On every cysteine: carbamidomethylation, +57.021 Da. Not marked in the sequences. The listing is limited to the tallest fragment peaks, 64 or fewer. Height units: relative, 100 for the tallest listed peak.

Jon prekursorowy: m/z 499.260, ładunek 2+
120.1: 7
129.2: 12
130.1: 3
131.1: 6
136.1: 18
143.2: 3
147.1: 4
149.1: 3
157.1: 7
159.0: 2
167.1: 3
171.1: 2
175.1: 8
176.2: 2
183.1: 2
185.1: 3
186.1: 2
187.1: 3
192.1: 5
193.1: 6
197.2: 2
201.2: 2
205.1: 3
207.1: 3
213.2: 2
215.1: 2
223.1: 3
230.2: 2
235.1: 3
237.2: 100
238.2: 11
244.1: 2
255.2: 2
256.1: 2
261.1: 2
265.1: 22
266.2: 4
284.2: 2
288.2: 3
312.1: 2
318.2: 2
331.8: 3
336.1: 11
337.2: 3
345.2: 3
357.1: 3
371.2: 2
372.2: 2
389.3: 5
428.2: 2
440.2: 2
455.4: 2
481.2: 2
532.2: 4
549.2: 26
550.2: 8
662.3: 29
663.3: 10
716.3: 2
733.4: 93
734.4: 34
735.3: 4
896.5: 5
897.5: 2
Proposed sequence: TYAICTIR
Confidence: 99%
Other possibilities: n/a
Modifications: only the fixed ones
Molecular formula: C43H72N12O13S
Calculated mass: 996.5063 Da
Cleavages seen: 7 of 7
Residues whose order the peaks leave open: none
Annotated peaks:
* 136.1 = immonium Y
* 157.1 = y1-H2O
* 175.1 = y1
* 237.2 = a2
* 265.1 = b2
* 288.2 = y2
* 318.2 = b3-H2O
* 336.1 = b3
* 371.2 = y3-H2O
* 372.2 = y3-NH3
* 389.3 = y3
* 532.2 = y4-NH3
* 549.2 = y4
* 550.2 = y4 iso1
* 662.3 = y5
* 663.3 = y5 iso1
* 733.4 = y6
* 734.4 = y6 iso1
* 896.5 = y7
* 897.5 = y7 iso1

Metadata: The analysed material came from Plasmodium berghei anka. Recorded for this sample: strain: ANKA. MS2 resolution: low (0.5 m/z tolerance).